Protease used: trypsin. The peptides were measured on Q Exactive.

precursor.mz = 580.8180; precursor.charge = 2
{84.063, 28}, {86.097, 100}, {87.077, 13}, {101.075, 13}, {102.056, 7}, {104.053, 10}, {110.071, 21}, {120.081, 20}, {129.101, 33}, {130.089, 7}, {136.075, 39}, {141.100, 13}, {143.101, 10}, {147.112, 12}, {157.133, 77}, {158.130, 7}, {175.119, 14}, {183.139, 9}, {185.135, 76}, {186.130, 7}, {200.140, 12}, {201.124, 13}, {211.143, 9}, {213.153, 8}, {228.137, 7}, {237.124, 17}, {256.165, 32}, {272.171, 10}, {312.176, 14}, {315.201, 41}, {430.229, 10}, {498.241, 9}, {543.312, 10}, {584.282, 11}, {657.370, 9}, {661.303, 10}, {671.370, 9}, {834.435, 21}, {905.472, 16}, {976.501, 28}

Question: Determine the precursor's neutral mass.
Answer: 1159.621 Da. Working: subtract the proton mass 1.00728 from the m/z, then multiply by 2.

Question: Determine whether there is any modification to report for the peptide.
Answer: None to report.

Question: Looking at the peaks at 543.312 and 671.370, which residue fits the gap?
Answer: The interval measures 128.058 and matches glutamine (Q), residue mass 128.059.

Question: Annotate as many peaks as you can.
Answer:
147.112 → y1
315.201 → y3
430.229 → y4
543.312 → y5
671.370 → y6
834.435 → y7
905.472 → y8
976.501 → y9
256.165 → b3
129.101 → y1-H2O
200.140 → y2-H2O
201.124 → y2-NH3
157.133 → a2
86.097 → immonium L/I
136.075 → immonium Y

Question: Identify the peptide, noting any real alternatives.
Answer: {"ALAAYQLDPAK": "99%"}

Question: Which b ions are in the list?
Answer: b3.